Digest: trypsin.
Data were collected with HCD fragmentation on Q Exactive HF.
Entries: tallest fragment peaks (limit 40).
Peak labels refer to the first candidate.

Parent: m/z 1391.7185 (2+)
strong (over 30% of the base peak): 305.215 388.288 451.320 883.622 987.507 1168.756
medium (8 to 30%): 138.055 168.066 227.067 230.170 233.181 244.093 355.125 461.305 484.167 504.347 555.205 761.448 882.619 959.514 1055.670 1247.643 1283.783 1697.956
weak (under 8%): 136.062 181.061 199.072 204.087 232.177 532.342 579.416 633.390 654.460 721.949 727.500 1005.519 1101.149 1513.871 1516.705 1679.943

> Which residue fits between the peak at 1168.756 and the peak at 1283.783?
Gap of 115.027 observed, consistent with residue mass 115.027 for aspartate (D).

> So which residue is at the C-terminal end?
K (lysine).

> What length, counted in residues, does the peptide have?
It has 16 residues.

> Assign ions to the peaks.
ion	m/z
y1 +K[+304.2071]	451.320
y2 +K[+304.2071]	883.622
y4 +GD	1055.670
y5 +L	1168.756
y6 +D	1283.783
y8 +TE	1513.871
y10 +PS	1697.956
y12(2+) +AK[+304.2071]	1101.149
y10-H2O	1679.943
b2-H3PO4	227.067
b3-H3PO4	355.125
b4-H3PO4	484.167
b5-H3PO4	555.205
b6-H3PO4	987.507
b11-H3PO4	1516.705
internal DQ	244.093
internal AK[+304.2071]	504.347
internal EAK[+304.2071]	633.390
internal QEAK[+304.2071]	761.448
cleaved tag	305.215

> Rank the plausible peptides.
{"[+42.0106]-S[+79.9663]DQEAK[+304.2071]PSTEDLGDK[+304.2071]K[+304.2071]": "secure, 99%"}

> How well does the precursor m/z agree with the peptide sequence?
The calculated m/z is 1391.7200, so the error is -1.1 ppm.

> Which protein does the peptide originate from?
Small ubiquitin-related modifier 1 (Sumo1, P63166), residues 2 to 17; number of other genes with the same peptide: 1.

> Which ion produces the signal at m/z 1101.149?
Ion y12(2+) is the peak at m/z 1101.149: the last 12 residues (AKPSTEDLGDKK), charge 2+.

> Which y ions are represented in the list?
y1, y2, y4, y5, y6, y8, y10 and y12.